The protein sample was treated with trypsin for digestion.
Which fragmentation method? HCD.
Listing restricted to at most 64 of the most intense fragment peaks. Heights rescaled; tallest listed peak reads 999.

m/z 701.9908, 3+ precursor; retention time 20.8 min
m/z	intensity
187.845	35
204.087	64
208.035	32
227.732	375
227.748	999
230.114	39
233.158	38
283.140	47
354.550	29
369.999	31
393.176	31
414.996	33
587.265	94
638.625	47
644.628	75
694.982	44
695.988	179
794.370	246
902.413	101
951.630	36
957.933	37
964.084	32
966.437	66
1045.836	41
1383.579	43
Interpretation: ATQSEPGEEPRHPTPPESGT
P(correct): 60%
Runners-up: other (40%)
Measured neutral mass: 2102.951 Da
Fragment ions: y6 (587.27); y15^2 (794.37); y17^2 (902.41); y18^2 (966.44); y18^3 (644.63); y18-NH3^2 (957.93); b3-H2O (283.14); precursor-H2O^3 (695.99)